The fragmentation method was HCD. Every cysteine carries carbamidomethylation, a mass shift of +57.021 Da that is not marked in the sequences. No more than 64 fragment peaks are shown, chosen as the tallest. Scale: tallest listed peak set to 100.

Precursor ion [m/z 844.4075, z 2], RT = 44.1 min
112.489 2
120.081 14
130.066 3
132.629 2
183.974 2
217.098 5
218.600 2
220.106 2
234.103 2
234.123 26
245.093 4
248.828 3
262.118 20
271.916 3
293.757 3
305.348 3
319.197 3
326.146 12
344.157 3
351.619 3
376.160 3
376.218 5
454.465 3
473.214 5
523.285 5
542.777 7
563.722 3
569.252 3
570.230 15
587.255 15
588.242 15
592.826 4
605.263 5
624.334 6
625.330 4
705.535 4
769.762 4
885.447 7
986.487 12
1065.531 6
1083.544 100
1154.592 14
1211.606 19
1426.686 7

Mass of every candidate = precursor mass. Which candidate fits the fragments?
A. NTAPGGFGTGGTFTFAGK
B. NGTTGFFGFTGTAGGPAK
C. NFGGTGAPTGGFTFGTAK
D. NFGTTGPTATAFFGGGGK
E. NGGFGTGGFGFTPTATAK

C, sequence NFGGTGAPTGGFTFGTAK. b and y ions that find a matching peak: 3 for A, 0 for B, 13 for C, 2 for D and 3 for E.

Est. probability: 99%
Marked peaks: [(120.081, "imm F"), (234.123, "a2"), (245.093, "b2-NH3"), (262.118, "b2"), (319.197, "y3"), (376.160, "b4"), (376.218, "y4"), (523.285, "y5"), (587.255, "b7-H2O"), (588.242, "b7-NH3"), (605.263, "b7"), (624.334, "y6"), (885.447, "y9"), (986.487, "y10"), (1065.531, "y11-H2O"), (1083.544, "y11"), (1154.592, "y12"), (1211.606, "y13"), (1426.686, "y16")]